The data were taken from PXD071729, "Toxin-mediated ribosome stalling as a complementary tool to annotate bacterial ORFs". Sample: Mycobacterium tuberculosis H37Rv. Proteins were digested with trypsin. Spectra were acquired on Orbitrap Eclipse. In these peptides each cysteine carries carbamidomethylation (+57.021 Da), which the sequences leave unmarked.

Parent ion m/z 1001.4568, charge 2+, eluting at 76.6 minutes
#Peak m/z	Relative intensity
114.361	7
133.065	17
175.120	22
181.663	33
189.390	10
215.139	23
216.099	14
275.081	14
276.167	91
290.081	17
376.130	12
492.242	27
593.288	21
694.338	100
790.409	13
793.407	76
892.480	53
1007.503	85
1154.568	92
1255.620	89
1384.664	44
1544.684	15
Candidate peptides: {"ELTNCETFDVVTTTDTR": 0.99}
Modified residues: only the fixed ones
Formula: C82H132N22O34S
Theoretical neutral mass: 2000.8997 Da
Precursor error: -0.3 ppm
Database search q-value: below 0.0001
Protein match: Trehalose-2-sulfate acyltransferase PapA2 (papA2, P9WIK7)
Position in protein: 295-311
Organism: Mycobacterium tuberculosis
Matched peaks: {"175.120": "y1", "276.167": "y2", "492.242": "y4", "593.288": "y5", "694.338": "y6", "793.407": "y7", "892.480": "y8", "1007.503": "y9", "1154.568": "y10", "1255.620": "y11", "1384.664": "y12", "1544.684": "y13", "215.139": "a2", "216.099": "internal TN", "275.081": "internal NC", "290.081": "internal CE", "376.130": "internal TNC"}